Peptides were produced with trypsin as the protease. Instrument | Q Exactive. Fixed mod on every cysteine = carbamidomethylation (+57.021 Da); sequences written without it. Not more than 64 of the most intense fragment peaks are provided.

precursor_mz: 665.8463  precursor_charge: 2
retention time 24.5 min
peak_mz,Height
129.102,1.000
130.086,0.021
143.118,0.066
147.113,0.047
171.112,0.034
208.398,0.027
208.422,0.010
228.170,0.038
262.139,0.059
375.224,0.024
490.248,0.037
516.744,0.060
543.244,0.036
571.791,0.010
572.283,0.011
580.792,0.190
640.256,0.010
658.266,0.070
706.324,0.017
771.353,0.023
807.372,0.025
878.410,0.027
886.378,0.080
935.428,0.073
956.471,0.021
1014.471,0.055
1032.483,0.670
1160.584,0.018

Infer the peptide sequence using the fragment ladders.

The precursor ion at m/z 665.8463 carries charge 2+, so its neutral mass is 1329.678 Da.

Reading the y ions from the C-terminus, with water plus a proton (19.018) as the start:
y1 147.113: +128.095 = K
y2 262.139: +115.026 = D
y3 375.224: +113.085 = L/I
y4 490.248: +115.024 = D
y6 706.324: +216.076 = a gap that may be D + T, or E + S (this step gives no order)
y7 807.372: +101.048 = T
y8 878.410: +71.038 = A
y9 935.428: +57.018 = G
y10 1032.483: +97.055 = P
y11 1160.584: +128.101 = K
Going from the last y ion to the whole peptide (MH+): 170.10 = a gap that may be A + V, or G + L/I (this step gives no order)

b series, reading in from the N-terminus, initial value a proton (1.007):
b2 171.112: +170.105 = a gap that may be A + V, or G + L/I (this step gives no order)
b? 956.471: +785.359 = a gap that this step does not resolve
From the last b ion to the whole peptide (MH+ - H2O): 356.20 = a gap that this step does not resolve

Partial sequence: (170.105 Da)KPGAT(216.076 Da)DLDK. L = Leu or Ile.

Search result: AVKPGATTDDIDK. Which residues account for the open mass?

The gap of 170.105 is AV, calculated 170.106.
The gap of 216.076 is TD, calculated 216.075.
Total: 1329.678 Da calculated, 1329.678 Da from the precursor.

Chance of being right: 99%
Assignments: 129.10 y1-H2O; 1032.48 y10; 580.79 y11 2+; 935.43 y9; 143.12 a2; 516.74 y10 2+; 262.14 y2; 1014.47 y10-H2O; 147.11 y1; 228.17 internal VK; 490.25 y4; 543.24 internal PGATTD; 171.11 b2; 878.41 y8; 807.37 y7; 375.22 y3; 956.47 b10; 130.09 y1-NH3; 1160.58 y11; 706.32 y6; 572.28 y11-NH3 2+; 571.79 y11-H2O 2+